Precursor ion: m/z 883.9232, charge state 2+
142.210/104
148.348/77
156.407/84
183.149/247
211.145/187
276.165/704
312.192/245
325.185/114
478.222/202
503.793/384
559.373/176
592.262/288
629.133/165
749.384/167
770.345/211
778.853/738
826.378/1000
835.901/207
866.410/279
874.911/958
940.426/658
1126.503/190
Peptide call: PLTQGGSSVNPHNSDTR (0.99)
Formula: C71H115N25O28
Theoretical neutral mass: 1765.8343 Da
Intensity explained: 76%
Neutral mass: 1765.832 Da
Order not shown by the fragments: P1-L2, Q4-S7, S8-V9, P11-H12, S14-D15, T16-R17
Matched peaks:
276.165 y2
478.222 y4
592.262 y5
826.378 y7
940.426 y8
1126.503 y10
778.853 y15^2
211.145 b2
312.192 b3
770.345 y15-17^2
183.149 a2
874.911 precursor-18^2

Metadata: The sample was sourced from Arabidopsis thaliana. Digestion of the proteins employed trypsin. Acquisition instrument: Q Exactive.